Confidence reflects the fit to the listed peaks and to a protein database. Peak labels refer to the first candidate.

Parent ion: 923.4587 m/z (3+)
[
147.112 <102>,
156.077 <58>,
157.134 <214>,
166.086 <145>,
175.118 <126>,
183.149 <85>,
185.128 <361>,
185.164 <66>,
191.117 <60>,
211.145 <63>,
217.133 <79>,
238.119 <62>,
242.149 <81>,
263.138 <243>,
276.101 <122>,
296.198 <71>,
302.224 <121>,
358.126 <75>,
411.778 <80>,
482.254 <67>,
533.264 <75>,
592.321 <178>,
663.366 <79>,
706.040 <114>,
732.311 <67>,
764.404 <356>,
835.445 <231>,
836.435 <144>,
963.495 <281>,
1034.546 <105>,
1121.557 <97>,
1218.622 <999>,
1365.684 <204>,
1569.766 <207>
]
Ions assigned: a2 = 157.134, y1 = 175.118, b2 = 185.128, int QL = 242.149, int M[+15.9949]Q = 276.101, y9 2+ = 482.254, y5 = 592.321, y6 = 663.366, y7 = 764.404, y8 = 835.445, y9 = 963.495, y10 = 1034.546, y11 = 1121.557, y12 = 1218.622, y13 = 1365.684, y15 = 1569.766
Proposed peptides:
1) ALVM[+15.9949]QLFQDHGFFPSAQATAAFQAR [99%]
Modified residues: oxidation on M4
Molecular formula: C126H186N34O35S
Calculated monoisotopic mass: 2767.3541 Da
Cleavages seen: 12 of 24
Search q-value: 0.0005
Protein: Protein capicua homolog (CIC, Q96RK0)
Neutral mass: 2767.354 Da
Residues whose order the peaks leave open: A1-L2, V3-H10, G11-F12, A21-A24

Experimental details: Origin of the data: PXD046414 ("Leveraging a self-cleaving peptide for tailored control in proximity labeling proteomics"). The sample analysed here came from Homo sapiens. Sample conditions: material: cells; extract: streptavidin pull-down of biotinylated proteins. Proteolysis: trypsin. MS instrument: Q Exactive HF. The software merged each recognised isotope cluster into one peak at charge 1.